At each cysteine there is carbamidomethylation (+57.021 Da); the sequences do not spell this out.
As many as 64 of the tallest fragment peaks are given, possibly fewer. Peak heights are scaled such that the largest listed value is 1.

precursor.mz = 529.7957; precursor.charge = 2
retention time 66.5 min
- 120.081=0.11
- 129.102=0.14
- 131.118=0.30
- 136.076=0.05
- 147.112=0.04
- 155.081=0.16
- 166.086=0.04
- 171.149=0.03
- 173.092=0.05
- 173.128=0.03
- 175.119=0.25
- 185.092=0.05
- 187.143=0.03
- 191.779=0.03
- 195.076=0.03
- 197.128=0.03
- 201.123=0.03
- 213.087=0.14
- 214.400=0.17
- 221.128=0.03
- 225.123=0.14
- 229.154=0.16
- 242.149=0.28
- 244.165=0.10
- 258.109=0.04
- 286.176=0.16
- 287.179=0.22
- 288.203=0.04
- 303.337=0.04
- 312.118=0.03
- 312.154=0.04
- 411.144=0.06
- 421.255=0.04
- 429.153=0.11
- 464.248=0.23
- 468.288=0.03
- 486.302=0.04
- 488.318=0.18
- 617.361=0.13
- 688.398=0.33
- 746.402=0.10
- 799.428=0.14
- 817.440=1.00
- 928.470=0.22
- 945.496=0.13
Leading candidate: IQEAESLLR, very strong
Modifications: none
Mass error: +0.1 ppm
From protein: Protein kinase C-binding protein NELL2 (nell2, A0A2B4S1E1)
Neutral mass: 1057.577 Da
Fragment annotation:
- internal SL-CO, 173.128
- y1, 175.119
- internal SL, 201.123
- b2-NH3, 225.123
- b2, 242.149
- internal QE, 258.109
- y2, 288.203
- y8-H2O^2, 464.248
- y4, 488.318
- y5, 617.361
- y6, 688.398
- y7-H2O, 799.428
- y7, 817.440
- y8-NH3, 928.470
- y8, 945.496

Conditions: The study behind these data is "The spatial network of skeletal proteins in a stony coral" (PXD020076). The material is from Stylophora pistillata. Sample details: material: skeleton (cleaned skeletal powder); treatment: BS3 cross-linking; extract: EDTA-soluble skeletal organic matrix. Peptides were generated by digestion with trypsin. Instrument for these spectra: Q Exactive HF.